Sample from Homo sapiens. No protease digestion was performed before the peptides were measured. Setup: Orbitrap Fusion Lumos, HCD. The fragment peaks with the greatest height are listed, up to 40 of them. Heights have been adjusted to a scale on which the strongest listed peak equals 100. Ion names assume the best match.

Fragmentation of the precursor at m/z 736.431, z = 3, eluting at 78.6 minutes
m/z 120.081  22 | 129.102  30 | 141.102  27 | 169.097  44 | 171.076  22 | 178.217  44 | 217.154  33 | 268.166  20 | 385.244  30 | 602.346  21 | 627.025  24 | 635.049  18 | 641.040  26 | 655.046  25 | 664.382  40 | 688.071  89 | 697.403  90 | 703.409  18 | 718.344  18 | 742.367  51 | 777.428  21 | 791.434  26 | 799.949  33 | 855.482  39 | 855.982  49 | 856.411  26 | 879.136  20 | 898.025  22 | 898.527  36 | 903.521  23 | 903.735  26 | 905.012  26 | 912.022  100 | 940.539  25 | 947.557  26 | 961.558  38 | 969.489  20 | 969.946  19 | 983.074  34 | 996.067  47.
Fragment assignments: 217.15 is y2 | 268.17 is int. PAV | 385.24 is y4 | 703.41 is y19+++ | 742.37 is b6 | 791.43 is b14++ | 855.48 is b15++ | 855.98 is b15++ isotope | 856.41 is b8 | 912.02 is b16++ | 969.49 is b9 | 996.07 is b18++
Likeliest peptide: VEREIDGGLETLRLKLPAVV
Probability correct: 90%
Modified residues: none
Elemental formula: C98H171N27O30
Calculated mass: 2206.2685 Da
Share of listed intensity explained: 34%
Protein match: Electron transfer flavoprotein subunit beta (ETFB, P38117)
Residues: 162-181
Taxon: Homo sapiens
Observed mass: 2206.271 Da